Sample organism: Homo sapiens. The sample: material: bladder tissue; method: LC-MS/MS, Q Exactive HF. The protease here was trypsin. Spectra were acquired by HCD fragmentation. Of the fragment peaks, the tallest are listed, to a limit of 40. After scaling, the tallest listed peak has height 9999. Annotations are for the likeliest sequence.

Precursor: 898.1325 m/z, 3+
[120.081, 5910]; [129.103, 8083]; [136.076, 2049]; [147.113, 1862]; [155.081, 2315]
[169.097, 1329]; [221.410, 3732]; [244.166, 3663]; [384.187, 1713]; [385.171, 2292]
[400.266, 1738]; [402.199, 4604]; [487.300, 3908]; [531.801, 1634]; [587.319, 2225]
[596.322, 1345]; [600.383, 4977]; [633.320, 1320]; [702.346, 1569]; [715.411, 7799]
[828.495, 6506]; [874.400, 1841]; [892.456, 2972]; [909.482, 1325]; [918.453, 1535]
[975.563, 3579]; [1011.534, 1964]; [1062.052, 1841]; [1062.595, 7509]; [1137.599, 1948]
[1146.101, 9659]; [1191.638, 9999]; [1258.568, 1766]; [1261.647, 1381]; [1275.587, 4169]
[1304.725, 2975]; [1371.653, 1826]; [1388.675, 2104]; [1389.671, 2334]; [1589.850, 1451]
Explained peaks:
120.081 → imm(F)
129.103 → y1-18
147.113 → y1
169.097 → internal PA
244.166 → y2
384.187 → b3-18
385.171 → b3-17
400.266 → y3
402.199 → b3
487.300 → y4
531.801 → y9^2
587.319 → y10-18^2
596.322 → y10^2
600.383 → y5
715.411 → y6
828.495 → y7
892.456 → parent-17^3
909.482 → y16^2
975.563 → y8
1011.534 → y18^2
1062.052 → y19^2
1062.595 → y9
1146.101 → y21^2
1191.638 → y10
1258.568 → b12-17
1275.587 → b12
1304.725 → y11
1371.653 → b13-17
1388.675 → b13
1389.671 → b13 M+1
1589.850 → y14
Proposed sequence: (+43.01)-KTEPATGFIDGDLIESFLDISRPK
Reliability: confident
Molecular formula: C120H190N30O40
Mass error: +0.0 ppm
From protein: DNA damage-binding protein 1 (DDB1, Q16531)
Position in protein: 1081-1104
Protein's organism: Homo sapiens
Order not fixed by the main ion series: K1-E3, P4-A5, G7-F8, I9-D10, G11-D12